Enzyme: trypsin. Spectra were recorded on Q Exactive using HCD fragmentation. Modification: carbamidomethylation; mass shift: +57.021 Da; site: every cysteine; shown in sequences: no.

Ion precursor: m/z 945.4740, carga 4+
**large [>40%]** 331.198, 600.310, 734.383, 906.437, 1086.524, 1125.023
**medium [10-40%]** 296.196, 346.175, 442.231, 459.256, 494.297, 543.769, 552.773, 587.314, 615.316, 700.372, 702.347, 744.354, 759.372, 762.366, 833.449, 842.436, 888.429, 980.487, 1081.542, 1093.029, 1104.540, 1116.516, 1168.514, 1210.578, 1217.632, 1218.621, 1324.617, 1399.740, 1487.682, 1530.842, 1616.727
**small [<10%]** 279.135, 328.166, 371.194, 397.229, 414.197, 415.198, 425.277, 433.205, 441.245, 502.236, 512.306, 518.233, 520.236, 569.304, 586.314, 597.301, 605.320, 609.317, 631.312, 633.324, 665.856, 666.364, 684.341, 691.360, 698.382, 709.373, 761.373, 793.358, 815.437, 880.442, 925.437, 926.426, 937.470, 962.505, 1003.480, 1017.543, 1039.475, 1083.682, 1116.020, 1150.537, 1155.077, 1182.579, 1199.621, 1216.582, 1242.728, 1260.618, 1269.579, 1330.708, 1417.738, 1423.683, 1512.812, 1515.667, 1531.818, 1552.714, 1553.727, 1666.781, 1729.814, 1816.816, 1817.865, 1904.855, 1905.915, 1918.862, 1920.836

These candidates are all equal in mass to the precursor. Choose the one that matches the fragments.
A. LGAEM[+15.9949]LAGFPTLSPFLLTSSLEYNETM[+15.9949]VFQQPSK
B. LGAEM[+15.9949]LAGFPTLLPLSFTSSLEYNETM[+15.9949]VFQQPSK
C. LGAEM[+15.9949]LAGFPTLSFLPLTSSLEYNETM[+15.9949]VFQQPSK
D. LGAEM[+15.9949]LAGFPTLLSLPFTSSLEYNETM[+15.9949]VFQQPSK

D: LGAEM[+15.9949]LAGFPTLLSLPFTSSLEYNETM[+15.9949]VFQQPSK.

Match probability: 99%
What each peak is: 328.166 [FPT-H2O internal]; 331.198 [y3]; 346.175 [FPT internal]; 371.194 [b4]; 425.277 [PTLL internal]; 433.205 [PFTS internal]; 441.245 [y4-H2O]; 442.231 [y4-NH3]; 459.256 [y4]; 512.306 [PTLLS internal]; 518.233 [b5]; 569.304 [y5-H2O]; 587.314 [y5]; 631.312 [b6]; 633.324 [PFTSSL internal]; 684.341 [b7-H2O]; 702.347 [b7]; 734.383 [y6]; 744.354 [y12^2]; 759.372 [b8]; 815.437 [y7-H2O]; 833.449 [y7]; 842.436 [b9-CH4SO]; 888.429 [b9-H2O]; 906.437 [b9]; 980.487 [y8]; 1003.480 [b10]; 1017.543 [y9-CH4SO]; 1081.542 [y9]; 1086.524 [b11-H2O]; 1093.029 [y19-CH4SO^2]; 1104.540 [b11]; 1116.020 [y19-H2O^2]; 1116.516 [y19-NH3^2]; 1125.023 [y19^2]; 1199.621 [b12-H2O]; 1210.578 [y10]; 1216.582 [y21-NH3^2]; 1217.632 [b12]; 1260.618 [y11-CH4SO]; 1324.617 [y11]; 1330.708 [b13]; 1399.740 [b14-H2O]; 1417.738 [b14]; 1423.683 [y12-CH4SO]; 1487.682 [y12]; 1512.812 [b15-H2O]; 1530.842 [b15]; 1616.727 [y13]; 1729.814 [y14]